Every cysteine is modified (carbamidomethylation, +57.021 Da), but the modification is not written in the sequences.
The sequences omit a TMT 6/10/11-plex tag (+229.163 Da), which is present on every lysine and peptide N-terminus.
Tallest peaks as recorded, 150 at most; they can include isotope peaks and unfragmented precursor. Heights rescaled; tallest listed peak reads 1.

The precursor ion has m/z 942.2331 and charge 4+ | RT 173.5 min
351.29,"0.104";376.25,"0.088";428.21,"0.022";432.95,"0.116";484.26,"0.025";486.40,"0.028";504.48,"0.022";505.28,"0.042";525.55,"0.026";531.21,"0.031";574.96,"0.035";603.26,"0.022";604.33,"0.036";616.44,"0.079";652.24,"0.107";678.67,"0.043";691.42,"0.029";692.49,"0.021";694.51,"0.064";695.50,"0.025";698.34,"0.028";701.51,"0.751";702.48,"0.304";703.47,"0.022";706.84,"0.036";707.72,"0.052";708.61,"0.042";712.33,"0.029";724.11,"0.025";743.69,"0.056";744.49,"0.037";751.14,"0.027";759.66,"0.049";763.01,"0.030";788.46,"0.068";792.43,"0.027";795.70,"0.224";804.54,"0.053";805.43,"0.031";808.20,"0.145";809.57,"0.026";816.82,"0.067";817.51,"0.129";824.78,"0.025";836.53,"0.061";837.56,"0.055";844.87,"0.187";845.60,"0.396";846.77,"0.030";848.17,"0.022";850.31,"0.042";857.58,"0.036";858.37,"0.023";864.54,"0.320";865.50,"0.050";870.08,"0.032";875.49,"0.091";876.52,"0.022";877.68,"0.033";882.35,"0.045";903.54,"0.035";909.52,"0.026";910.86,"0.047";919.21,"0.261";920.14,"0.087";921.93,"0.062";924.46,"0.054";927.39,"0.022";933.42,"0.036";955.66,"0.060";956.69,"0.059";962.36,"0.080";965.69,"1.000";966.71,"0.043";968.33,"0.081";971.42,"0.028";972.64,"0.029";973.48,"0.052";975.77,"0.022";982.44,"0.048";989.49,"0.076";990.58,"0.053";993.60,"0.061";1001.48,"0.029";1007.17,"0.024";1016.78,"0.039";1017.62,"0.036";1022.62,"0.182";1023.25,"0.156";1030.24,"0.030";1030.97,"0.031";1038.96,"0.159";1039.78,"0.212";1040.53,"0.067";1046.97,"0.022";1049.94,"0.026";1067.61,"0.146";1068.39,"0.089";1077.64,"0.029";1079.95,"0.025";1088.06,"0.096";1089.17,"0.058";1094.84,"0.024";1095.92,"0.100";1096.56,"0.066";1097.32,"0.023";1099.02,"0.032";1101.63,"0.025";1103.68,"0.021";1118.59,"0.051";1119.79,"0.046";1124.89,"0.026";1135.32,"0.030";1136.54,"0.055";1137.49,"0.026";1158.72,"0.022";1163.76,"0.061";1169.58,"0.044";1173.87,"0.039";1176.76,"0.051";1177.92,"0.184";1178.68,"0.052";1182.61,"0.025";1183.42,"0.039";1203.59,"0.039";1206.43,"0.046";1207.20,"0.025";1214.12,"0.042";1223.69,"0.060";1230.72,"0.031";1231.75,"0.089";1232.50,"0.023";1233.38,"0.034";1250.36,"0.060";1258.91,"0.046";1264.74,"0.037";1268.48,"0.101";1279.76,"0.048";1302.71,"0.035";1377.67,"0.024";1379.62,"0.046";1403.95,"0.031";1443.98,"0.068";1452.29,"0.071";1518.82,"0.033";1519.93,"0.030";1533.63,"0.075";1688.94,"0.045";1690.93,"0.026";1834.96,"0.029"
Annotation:
376.25  y(1)
505.28  y(2)
701.51  y(4)
351.29  y(4)^2
864.54  y(5)
432.95  y(5)^2
993.60  y(6)
919.21  y(14)^2
1039.78  y(16)^2
1268.48  y(21)^2
691.42  b(5)
804.54  b(6)
875.49  b(7)
1118.59  b(9)
1231.75  b(10)
1302.71  b(11)
652.24  b(11)^2
1518.82  b(13)
795.70  b(14)^2
1688.94  b(15)
844.87  b(15)^2
965.69  b(17)^2
1038.96  b(18)^2
1067.61  b(19)^2
1095.92  b(20)^2
1177.92  b(21)^2
702.48  y(4) isotope
805.43  b(6) isotope
865.50  y(5) isotope
876.52  b(7) isotope
1119.79  b(9) isotope
1519.93  b(13) isotope
First choice: AFAGDIAN(+0.98)QLATDAVQIFGGYGFNTEYPVEK (fair); or AFAGDIANQ(+0.98)LATDAVQIFGGYGFNTEYPVEK (speculative)
Same sequence; the site is what is uncertain.
From protein: Medium-chain specific acyl-CoA dehydrogenase, mitochondrial (Acadm, P45952); Residues: 359-389; Measured neutral mass: 3764.903 Da

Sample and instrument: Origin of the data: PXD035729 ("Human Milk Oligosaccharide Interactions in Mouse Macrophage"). organism=Mus musculus. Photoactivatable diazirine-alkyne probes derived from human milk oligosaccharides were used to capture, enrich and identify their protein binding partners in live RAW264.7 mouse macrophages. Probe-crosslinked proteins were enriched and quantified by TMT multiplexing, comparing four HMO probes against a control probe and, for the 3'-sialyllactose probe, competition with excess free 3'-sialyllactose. Experimental condition: strain: RAW 264.7; material: macrophage cells; extract: streptavidin enrichment of probe-crosslinked proteins. The sample was digested using trypsin. The technique used to fragment the peptides was CID. Fragment m/z values are accurate only to about 0.5.